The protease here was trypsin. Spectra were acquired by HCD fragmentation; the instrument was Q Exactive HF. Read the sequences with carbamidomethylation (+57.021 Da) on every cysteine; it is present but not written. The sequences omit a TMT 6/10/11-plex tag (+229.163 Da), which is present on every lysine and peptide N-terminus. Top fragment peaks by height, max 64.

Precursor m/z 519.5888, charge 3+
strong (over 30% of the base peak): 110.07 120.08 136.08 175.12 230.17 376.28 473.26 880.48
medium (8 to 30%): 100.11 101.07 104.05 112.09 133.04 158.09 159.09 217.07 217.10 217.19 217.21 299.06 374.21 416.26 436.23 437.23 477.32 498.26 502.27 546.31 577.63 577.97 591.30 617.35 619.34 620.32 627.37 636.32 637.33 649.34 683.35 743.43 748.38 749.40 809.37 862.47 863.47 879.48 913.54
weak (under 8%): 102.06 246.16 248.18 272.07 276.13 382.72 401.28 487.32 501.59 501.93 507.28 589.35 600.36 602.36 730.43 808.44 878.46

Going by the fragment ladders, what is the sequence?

Precursor (3+) at m/z 519.5888: neutral mass 1555.745 Da.

y series read C-terminus first; origin at water plus a proton (19.018):
y1 175.12: +156.10 = R
y2 246.16: +71.04 = A
y3 374.21: +128.05 = Q
y4 502.27: +128.06 = Q
y5 649.34: +147.07 = F
y6 809.37: +160.03 = C(+57.02)
From: last y ion; to: whole peptide (MH+); difference: 747.38 = an open gap

Reading the b ions from the N-terminus, with a proton (1.007) as the start:
b? 473.26: +472.25 = a gap that could be D + Q, or E + N, or G + W, after taking off the terminal +229.16
b? 620.32: +147.06 = F
b? 748.38: +128.06 = Q

Partial sequence: [472.25 Da]FQCFQQAR.

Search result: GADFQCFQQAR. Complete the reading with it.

- [+229.1629]-GAD: calculated 472.248, observed 472.25
The whole peptide comes to 1555.740 Da, against 1555.745 measured.

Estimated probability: 99%
Assigned peaks: b3 = 473.26 | F immonium = 120.08 | y1 = 175.12 | tag ion = 230.17 | y5 = 649.34 | y6 = 809.37 | b4 = 620.32 | y4 = 502.27 | y1-NH3 = 158.09 | C(cam) immonium = 133.04 | b5 = 748.38 | y3 = 374.21 | Q immonium = 101.07 | R-NH3 immonium = 112.09 | y2 = 246.16
Probably mixed in: AGSTALYWACHGGHK, 4+, precursor 519.27. Ions: y1 = 376.28 | b4 = 546.31 | b5 = 617.35 | y4 = 627.37 | b6 = 730.43